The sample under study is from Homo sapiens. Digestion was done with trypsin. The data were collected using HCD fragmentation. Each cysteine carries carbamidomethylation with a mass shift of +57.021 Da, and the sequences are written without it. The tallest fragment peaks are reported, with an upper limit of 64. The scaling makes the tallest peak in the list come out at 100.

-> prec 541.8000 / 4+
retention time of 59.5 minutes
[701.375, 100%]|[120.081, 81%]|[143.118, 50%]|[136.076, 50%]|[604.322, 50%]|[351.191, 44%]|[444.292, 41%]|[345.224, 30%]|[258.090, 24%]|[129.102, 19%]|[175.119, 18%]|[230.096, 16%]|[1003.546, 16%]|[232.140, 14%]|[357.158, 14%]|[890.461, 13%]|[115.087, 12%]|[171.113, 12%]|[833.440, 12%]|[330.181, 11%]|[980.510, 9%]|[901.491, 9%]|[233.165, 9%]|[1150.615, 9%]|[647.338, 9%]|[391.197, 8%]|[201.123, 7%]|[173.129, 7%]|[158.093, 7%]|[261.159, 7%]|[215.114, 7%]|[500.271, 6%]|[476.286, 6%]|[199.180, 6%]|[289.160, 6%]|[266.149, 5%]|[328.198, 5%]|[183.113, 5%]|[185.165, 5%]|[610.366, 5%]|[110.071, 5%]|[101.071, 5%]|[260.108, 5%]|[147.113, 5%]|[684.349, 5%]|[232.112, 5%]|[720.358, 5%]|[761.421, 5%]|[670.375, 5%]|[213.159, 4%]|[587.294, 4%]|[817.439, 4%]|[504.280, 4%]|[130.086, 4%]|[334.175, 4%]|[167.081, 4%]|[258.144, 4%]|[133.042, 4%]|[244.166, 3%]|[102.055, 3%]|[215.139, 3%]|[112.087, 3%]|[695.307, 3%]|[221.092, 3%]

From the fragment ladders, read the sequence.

The precursor has m/z 541.8000 and charge 4+, which gives a neutral mass of 2163.171 Da.

Here is the y series, read from the C-terminus and starting from water plus a proton (19.018):
y1 175.119: +156.101 = R
y2 232.140: +57.021 = G
y3 345.224: +113.084 = L/I
y4 444.292: +99.068 = V
y5 604.322: +160.030 = C(+57.02)
y6 701.375: +97.053 = P
y8 901.491: +200.116 = perhaps L/I + S, or T + V (order unknown)
Final y -> MH+: 1262.69 = an unresolved gap

b series from the N-terminal end, starting value H+ (1.007):
b2 171.113: +170.106 = perhaps A + V, or G + L/I (order unknown)
b3 334.175: +163.062 = Y
b4 391.197: +57.022 = G
b5 504.280: +113.083 = L/I
b7 761.421: +257.141 = perhaps E + K, or R + T (order unknown)
b8 890.461: +129.040 = E
b9 1003.546: +113.085 = L/I
b10 1150.615: +147.069 = F

Between the cleavages of b 1150.615 and y 901.491, by the precursor mass: 113.08 = L/I

Together the steps give [gap 170.106]YGL[gap 257.141]ELFL[gap 200.116]PCVLGR, with each open stretch written as its mass. L is written for L/I.

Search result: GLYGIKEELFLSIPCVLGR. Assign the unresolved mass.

170.106 = GL (calculated 170.106)
257.141 = KE (calculated 257.138)
200.116 = SI (calculated 200.116)
Its calculated mass is 2163.176 Da, and the precursor gives 2163.171.

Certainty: 0.99
Interpreted peaks: 102.06 immonium E, 112.09 immonium R-NH3, 120.08 immonium F, 133.04 immonium C(cam), 136.08 immonium Y, 143.12 a2, 158.09 y1-NH3, 171.11 b2, 173.13 internal LS-CO, 175.12 y1, 183.11 internal LS-H2O, 185.17 internal VL-CO, 201.12 internal LS, 213.16 internal VL, 215.11 y2-NH3, 221.09 internal YG, 230.10 internal PC-CO, 232.11 internal CV-CO, 232.14 y2, 233.17 internal LF-CO, 258.09 internal PC, 258.14 internal KE, 260.11 internal CV, 261.16 internal LF, 328.20 y3-NH3, 334.18 b3, 345.22 y3, 351.19 y6^2+, 357.16 internal PCV, 391.20 b4, 444.29 y4, 476.29 a5, 500.27 internal IKEE, 504.28 b5, 587.29 y5-NH3, 604.32 y5, 684.35 y6-NH3, 701.38 y6, 761.42 b7, 890.46 b8, 901.49 y8, 1003.55 b9, 1150.62 b10